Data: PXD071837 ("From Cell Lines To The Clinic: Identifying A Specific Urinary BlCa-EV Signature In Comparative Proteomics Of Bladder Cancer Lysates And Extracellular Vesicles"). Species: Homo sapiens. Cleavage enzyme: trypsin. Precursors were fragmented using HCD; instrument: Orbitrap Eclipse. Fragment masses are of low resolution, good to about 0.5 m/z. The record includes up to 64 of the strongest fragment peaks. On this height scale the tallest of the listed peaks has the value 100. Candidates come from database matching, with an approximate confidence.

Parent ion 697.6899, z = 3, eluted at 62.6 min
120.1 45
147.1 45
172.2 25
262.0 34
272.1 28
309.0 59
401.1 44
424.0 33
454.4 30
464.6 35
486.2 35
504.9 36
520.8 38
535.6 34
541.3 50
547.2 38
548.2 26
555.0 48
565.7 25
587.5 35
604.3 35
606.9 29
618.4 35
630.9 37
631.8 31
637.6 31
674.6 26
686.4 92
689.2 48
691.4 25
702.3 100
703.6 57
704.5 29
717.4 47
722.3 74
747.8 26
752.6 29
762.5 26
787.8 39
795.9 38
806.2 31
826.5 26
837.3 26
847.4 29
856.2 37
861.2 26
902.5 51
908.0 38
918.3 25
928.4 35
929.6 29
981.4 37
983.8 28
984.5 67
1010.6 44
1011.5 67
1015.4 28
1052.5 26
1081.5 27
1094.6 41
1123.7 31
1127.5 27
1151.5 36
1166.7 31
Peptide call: RMETALPGPGPPAVGPSAEEK (prob. 90%)
Mods: none; Mass error: +0.6 ppm; Explained intensity: 22%; Cleavages seen: 8 of 20; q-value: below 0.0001; Organism: Homo sapiens; Precursor neutral mass: 2090.048 Da; Order not fixed by the main ion series: R1-M2, E3-T4, A5-L6, P7-G8, P9-G10, P12-V14, G15-E20
Labelled peaks:
b6	702.3
y10	984.5
y19 2+	902.5
y11 2+	541.3
y7	717.4
y1	147.1
b10	1010.6
y17 2+	787.8
b8	856.2
y13 2+	618.4
y11	1081.5